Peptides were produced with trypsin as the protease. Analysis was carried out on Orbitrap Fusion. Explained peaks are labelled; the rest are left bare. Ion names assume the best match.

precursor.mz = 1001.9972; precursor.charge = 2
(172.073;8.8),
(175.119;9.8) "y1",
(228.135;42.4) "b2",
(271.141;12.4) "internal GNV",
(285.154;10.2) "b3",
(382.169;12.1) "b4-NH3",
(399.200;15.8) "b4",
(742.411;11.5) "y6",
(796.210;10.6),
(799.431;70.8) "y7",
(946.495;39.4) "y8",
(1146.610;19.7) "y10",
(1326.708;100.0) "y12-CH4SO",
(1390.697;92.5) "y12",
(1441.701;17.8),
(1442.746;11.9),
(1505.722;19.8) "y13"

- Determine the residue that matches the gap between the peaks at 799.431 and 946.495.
  Measured gap 147.064 versus residue mass 147.068: a match to phenylalanine (F).

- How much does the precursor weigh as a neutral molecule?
  Result 2001.980 Da; calc: (m/z − 1.00728) × 2.

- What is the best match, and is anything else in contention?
  1) VQGNVDPM[Oxidation]SLFGPEEVIR, 99%

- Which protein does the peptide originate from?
  Uroporphyrinogen decarboxylase (CHLRE_02g073700v5, A8I9S9), residues 321 to 338.

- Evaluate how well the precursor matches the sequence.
  Calculated m/z 1001.9988 implies an error of -1.6 ppm.